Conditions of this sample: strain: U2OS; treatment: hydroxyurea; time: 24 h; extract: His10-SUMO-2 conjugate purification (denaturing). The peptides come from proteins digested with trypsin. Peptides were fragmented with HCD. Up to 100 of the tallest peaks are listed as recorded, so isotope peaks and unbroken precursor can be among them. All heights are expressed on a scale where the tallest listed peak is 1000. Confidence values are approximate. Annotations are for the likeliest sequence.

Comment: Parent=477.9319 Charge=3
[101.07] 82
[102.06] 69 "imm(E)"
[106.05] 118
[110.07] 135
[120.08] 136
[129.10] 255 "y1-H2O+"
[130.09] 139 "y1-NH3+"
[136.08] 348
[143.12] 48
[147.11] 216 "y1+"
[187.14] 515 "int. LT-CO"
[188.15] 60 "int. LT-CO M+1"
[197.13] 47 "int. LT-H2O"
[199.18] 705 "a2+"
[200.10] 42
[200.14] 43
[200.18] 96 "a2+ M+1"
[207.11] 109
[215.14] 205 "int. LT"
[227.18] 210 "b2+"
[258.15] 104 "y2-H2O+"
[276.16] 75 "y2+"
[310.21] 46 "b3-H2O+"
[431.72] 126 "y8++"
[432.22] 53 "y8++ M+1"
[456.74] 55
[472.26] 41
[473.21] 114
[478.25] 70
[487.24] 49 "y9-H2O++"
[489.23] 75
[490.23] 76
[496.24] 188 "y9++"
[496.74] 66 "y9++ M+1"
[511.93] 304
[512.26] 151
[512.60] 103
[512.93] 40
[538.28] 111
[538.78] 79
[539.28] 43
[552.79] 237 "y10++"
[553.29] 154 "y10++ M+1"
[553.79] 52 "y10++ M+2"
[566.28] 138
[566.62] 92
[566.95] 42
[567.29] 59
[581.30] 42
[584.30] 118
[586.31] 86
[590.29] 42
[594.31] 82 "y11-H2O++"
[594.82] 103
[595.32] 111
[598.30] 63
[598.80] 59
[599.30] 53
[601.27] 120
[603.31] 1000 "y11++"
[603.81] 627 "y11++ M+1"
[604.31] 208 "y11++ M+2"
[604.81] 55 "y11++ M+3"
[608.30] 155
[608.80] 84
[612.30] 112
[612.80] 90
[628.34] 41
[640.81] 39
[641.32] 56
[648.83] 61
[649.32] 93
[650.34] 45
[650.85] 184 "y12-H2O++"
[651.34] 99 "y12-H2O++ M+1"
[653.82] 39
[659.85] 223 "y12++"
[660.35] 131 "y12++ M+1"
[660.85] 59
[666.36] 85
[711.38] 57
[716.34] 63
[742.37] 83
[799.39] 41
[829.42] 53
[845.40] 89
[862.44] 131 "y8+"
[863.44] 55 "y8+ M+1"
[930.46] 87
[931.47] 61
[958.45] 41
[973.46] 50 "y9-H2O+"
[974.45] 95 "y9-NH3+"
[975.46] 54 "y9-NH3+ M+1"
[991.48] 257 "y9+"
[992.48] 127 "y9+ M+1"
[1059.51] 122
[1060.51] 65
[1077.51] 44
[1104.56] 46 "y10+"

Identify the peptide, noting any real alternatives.
LLTLEGRTGTNEK (99%)